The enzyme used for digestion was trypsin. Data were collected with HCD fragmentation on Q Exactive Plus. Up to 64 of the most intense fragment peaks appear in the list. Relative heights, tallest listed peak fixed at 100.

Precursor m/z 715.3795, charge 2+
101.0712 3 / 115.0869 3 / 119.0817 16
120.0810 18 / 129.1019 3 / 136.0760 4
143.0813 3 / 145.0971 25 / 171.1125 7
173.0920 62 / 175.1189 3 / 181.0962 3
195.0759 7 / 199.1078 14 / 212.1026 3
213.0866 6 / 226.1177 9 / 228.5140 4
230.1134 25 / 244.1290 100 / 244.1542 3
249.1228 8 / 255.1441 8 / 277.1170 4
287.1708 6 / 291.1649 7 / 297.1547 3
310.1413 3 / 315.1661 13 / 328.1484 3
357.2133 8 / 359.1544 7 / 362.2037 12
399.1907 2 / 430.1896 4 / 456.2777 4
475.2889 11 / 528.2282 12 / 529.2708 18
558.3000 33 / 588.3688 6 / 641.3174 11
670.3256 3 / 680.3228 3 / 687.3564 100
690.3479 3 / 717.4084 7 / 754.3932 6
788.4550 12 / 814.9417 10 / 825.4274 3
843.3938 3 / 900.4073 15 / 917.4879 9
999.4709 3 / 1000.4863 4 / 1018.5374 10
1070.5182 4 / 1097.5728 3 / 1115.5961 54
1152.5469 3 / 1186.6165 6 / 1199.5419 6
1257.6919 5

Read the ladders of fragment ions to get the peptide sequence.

With m/z 715.3795 and charge 2+, the precursor has a neutral mass of 1428.744 Da.

Take water plus a proton (19.018) as the start and read the y series from the C-terminus:
y ion 291.1649: +272.1471 = an unresolved gap
y ion 362.2037: +71.0388 = A
y ion 475.2889: +113.0852 = L/I
y ion 588.3688: +113.0799 = L/I
y ion 717.4084: +129.0396 = E
y ion 788.4550: +71.0466 = A
y ion 917.4879: +129.0329 = E
y ion 1018.5374: +101.0495 = T
y ion 1115.5961: +97.0587 = P
y ion 1186.6165: +71.0204 = A
From: last y ion; to: whole peptide (MH+); difference: 243.14 = a gap consistent with D + K, or R + S

b series (read from the N-terminus; start 1.007, a proton):
b2 173.0920: +172.0847 = a gap consistent with A + T
b3 244.1290: +71.0370 = A
b4 315.1661: +71.0371 = A

Sequence with mass gaps: [172.0847 Da]AAPTEAELLA[272.1471 Da]. L = Leu or Ile.

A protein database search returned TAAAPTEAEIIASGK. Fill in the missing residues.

172.0847: TA, 172.085 by calculation
272.1471: SGK, 272.148 by calculation
Calculated mass 1428.746 Da; observed 1428.744 Da.

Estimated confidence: 99%
Ion assignments: internal AA-CO 115.0869 | y1-H2O+ 129.1019 | internal AA 143.0813 | a2+ 145.0971 | internal PT-CO 171.1125 | b2+ 173.0920 | internal PT-H2O 181.0962 | internal PT 199.1078 | b3-H2O+ 226.1177 | b3+ 244.1290 | a4+ 287.1708 | y3+ 291.1649 | b4-H2O+ 297.1547 | internal PTE-H2O 310.1413 | b4+ 315.1661 | internal PTE 328.1484 | y4+ 362.2037 | y5+ 475.2889 | internal PTEAE 528.2282 | y11++ 558.3000 | y6+ 588.3688 | internal PTEAEI 641.3174 | y7+ 717.4084 | y8+ 788.4550 | y9+ 917.4879 | y10+ 1018.5374 | y11-H2O+ 1097.5728 | y11+ 1115.5961 | y12+ 1186.6165 | y13+ 1257.6919